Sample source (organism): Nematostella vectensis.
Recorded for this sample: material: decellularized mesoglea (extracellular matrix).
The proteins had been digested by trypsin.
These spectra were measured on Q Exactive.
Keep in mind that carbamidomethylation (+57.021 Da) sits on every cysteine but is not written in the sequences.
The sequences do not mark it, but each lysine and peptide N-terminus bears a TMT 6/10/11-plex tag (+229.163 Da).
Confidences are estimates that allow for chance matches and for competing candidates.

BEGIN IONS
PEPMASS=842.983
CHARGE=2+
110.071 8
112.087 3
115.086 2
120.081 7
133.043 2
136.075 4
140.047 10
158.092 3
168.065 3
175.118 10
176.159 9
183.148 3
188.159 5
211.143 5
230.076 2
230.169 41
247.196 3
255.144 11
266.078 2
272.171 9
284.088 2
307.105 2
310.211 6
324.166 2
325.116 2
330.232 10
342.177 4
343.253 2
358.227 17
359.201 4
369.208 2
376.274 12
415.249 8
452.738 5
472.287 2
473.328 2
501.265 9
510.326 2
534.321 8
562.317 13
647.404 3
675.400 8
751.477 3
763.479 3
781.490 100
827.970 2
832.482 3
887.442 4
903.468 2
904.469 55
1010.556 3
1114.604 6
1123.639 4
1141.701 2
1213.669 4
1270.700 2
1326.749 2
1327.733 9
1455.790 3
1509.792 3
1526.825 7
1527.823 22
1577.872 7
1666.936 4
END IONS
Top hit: QGFINDPLVLSPR (0.99)
Chemical formula: C74[13C]4H126N19[15N]O21 | Calculated monoisotopic mass: 1683.9511 Da | Intensity explained: 72% | Backbone bonds with an ion: 10 of 12 | Taxon: Nematostella vectensis | Precursor neutral mass: 1683.951 Da | Stretches of unproven order: N5-D6, P7-L8
Peaks accounted for:
  175.118 y(1)
  272.171 y(2)
  359.201 y(3)
  472.287 y(4)
  781.490 y(7)
  1010.556 y(9)
  1123.639 y(10)
  1270.700 y(11)
  1327.733 y(12)
  358.227 b(1)
  415.249 b(2)
  562.317 b(3)
  675.400 b(4)
  904.469 b(6)
  1114.604 b(8)
  1213.669 b(9)
  1326.749 b(10)
  158.092 y(1)-NH3
  255.144 y(2)-NH3
  342.177 y(3)-NH3
  763.479 y(7)-H2O
  887.442 b(6)-NH3
  330.232 a(1)
  534.321 a(3)
  647.404 a(4)
  183.148 internal PL-CO
  211.143 internal PL
  230.076 internal ND
  310.211 internal PLV
  510.326 internal PLVLS
  112.087 immonium R-NH3
  120.081 immonium F
  230.169 tag ion